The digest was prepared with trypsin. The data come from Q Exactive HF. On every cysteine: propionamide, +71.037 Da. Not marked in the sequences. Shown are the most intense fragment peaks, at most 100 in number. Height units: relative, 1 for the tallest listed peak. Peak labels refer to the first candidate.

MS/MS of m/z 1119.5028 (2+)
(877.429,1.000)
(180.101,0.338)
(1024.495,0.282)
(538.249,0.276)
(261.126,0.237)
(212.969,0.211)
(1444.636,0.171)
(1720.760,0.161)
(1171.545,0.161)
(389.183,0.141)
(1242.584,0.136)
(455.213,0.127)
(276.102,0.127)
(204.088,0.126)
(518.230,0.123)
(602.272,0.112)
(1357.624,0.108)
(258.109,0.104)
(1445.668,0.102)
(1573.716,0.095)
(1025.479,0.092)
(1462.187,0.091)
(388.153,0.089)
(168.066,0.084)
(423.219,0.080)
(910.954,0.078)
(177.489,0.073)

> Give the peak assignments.
423.219 = y(3) +FEK, 538.249 = y(4) +D, 877.429 = y(7) +PEI, 1024.495 = y(8) +F, 1171.545 = y(9) +F, 1242.584 = y(10) +A, 1357.624 = y(11) +D, 1444.636 = y(12) +S, 1573.716 = y(13) +E, 1720.760 = y(14) +F, 261.126 = b(2) +IM[+15.9949], 389.183 = b(3) +Q, 518.230 = b(4) +E, 258.109 = int. QE, 276.102 = int. M[+15.9949]Q, 455.213 = int. PEID

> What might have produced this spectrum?
- IM[+15.9949]QEFESDAFFPEIDFEK [99%]